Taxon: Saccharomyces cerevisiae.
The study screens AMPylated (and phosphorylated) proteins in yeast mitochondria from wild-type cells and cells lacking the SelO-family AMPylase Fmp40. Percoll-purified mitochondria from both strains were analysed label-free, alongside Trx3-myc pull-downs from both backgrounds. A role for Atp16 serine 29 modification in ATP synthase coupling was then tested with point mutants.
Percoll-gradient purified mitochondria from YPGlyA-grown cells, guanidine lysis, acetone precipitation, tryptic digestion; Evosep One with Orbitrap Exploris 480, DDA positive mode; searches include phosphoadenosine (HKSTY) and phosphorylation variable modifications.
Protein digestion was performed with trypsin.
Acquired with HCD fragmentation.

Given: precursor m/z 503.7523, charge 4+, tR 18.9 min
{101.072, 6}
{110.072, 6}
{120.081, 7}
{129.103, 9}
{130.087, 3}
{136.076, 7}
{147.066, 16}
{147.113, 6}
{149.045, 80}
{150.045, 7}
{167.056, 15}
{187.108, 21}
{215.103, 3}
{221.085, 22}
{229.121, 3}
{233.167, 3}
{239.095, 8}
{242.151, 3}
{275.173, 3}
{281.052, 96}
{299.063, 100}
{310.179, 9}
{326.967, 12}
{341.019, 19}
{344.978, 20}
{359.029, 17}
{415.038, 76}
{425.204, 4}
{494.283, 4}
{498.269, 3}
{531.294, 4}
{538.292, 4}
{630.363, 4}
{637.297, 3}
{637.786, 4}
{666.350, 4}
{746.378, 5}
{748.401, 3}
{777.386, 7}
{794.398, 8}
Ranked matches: {"LQAQGLQNMTHQSQHYK": "90%"}
Precursor mass error: +5.3 ppm
Intensity explained: 11%
Cleavages seen: 5 of 16
Observed mass: 2010.980 Da
Residues the ladder does not order: L1-Q2, A3-G5, L6-Q7, N8-H15
Interpreted peaks:
{101.072, 6} imm(Q)
{110.072, 6} imm(H)
{120.081, 7} ?
{129.103, 9} y1-H2O+
{130.087, 3} y1-NH3+
{136.076, 7} imm(Y)
{147.066, 16} ?
{147.113, 6} y1+
{149.045, 80} ?
{150.045, 7} ?
{167.056, 15} ?
{187.108, 21} ?
{215.103, 3} ?
{221.085, 22} ?
{229.121, 3} ?
{233.167, 3} ?
{239.095, 8} ?
{242.151, 3} b2+
{275.173, 3} ?
{281.052, 96} ?
{299.063, 100} ?
{310.179, 9} y2+
{326.967, 12} ?
{341.019, 19} ?
{344.978, 20} ?
{359.029, 17} ?
{415.038, 76} ?
{425.204, 4} y10+++
{494.283, 4} ?
{498.269, 3} b5+
{531.294, 4} ?
{538.292, 4} ?
{630.363, 4} ?
{637.297, 3} y10++
{637.786, 4} ?
{666.350, 4} ?
{746.378, 5} ?
{748.401, 3} ?
{777.386, 7} y13-H2O++
{794.398, 8} ?